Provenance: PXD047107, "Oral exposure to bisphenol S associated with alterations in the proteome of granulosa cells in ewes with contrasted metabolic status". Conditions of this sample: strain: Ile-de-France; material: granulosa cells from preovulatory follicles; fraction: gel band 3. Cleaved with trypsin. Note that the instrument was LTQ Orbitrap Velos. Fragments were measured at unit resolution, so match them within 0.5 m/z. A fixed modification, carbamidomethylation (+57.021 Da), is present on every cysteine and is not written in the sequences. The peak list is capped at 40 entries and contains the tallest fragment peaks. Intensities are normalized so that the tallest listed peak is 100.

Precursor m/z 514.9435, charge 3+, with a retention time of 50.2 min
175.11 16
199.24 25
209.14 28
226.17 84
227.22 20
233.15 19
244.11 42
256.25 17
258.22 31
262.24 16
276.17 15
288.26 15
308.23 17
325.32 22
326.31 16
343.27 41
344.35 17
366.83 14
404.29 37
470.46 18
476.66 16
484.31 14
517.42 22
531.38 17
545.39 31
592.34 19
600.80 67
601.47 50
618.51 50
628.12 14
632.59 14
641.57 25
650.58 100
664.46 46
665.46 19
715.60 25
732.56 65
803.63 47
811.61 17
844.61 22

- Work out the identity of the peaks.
  276.17 (y2 +EK); 404.29 (y3 +K); 517.42 (y4 +L); 618.51 (y5 +T); 732.56 (y6 +N); 366.83 (y6++); 600.80 (y10++); 650.58 (y11++ +V); 244.11 (b2 +DK); 343.27 (b3 +V); 664.46 (b6 +SSF); 811.61 (b7 +F); 641.57 (y11-H2O++); 226.17 (b2-H2O); 325.32 (b3-H2O); 665.46 (b6 13C)

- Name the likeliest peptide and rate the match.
  - DKVSSFFNTLKEK, very strong, 99%

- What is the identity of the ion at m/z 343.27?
  The annotation at m/z 343.27 is b3, which stands for the first 3 residues (DKV), charge 1+.

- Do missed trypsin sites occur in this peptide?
  2, namely after K2 and K11.